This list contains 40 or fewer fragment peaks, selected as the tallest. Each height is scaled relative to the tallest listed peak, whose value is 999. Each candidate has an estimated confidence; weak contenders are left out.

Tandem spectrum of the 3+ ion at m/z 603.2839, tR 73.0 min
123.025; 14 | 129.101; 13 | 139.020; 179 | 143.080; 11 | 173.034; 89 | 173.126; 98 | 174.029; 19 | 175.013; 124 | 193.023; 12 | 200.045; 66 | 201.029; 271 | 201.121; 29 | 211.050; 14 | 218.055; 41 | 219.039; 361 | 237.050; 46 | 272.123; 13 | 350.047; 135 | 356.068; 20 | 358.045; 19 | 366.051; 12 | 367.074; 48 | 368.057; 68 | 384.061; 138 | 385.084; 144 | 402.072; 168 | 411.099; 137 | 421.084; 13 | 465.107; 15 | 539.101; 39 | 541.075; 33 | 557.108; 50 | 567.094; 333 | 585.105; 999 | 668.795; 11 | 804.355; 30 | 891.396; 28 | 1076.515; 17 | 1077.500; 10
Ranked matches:
1. SIAAEMEGKTEEEVER (0.90)
Mods: none; Calculated mass: 1806.8306 Da; Backbone bonds with an ion: 4 of 15; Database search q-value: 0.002; Order not shown by the fragments: S1-I2, A3-E5, M6-E7, G8-K9, T10-R16
Peak annotations: a2 (173.126), b2 (201.121), y11^2 (668.795), y14^2 (804.355), y7 (891.396), y9 (1076.515)

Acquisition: The sample: organism: Nicotiana benthamiana. Enzyme: trypsin. Acquisition: HCD on Orbitrap Exploris 480.